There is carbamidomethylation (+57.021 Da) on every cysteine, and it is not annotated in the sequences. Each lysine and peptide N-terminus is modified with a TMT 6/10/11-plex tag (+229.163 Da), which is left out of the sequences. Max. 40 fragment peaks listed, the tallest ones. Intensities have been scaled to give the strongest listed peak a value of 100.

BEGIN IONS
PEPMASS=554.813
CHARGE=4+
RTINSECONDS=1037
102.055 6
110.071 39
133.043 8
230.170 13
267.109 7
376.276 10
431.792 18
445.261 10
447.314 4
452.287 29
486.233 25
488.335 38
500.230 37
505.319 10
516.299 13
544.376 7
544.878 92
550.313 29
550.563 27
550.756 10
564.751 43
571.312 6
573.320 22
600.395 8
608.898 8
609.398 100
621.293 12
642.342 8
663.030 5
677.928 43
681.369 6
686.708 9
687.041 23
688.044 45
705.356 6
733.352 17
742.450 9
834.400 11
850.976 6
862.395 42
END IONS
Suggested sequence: NTAGCEHELLKEK (0.99)
Explained intensity: 83%
Bonds covered: 11 of 12
Source protein: Cysteine-rich secretory protein 2 (CRISP2, P16562)
Organism: Homo sapiens
Stretches of unproven order: N1-T2
Peaks accounted for:
609.398,y6 2+
544.878,y5 2+
564.751,b8 2+
677.928,y7 2+
862.395,b6
110.071,immonium H
488.335,y4 2+
500.230,b7 2+
550.313,prec-H2O 4+
452.287,y7 3+
550.563,prec-NH3 4+
573.320,b4
431.792,y3 2+
733.352,b5
516.299,b3
230.170,intact tag
621.293,b9 2+
834.400,a6
505.319,y2
445.261,b2
376.276,y1
742.450,y8 2+
133.043,immonium C(cam)
600.395,y6-H2O 2+
267.109,internal EH
102.055,immonium E
705.356,a5
571.312,b11 3+
850.976,y10 2+

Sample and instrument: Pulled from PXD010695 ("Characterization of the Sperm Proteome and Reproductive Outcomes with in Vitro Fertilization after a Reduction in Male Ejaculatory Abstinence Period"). Biological source: Homo sapiens. Recorded for this sample: material: sperm from semen; clinical group: normal. Peptides were generated by digestion with trypsin. For these measurements the instrument was Orbitrap Fusion and fragmentation was done by HCD.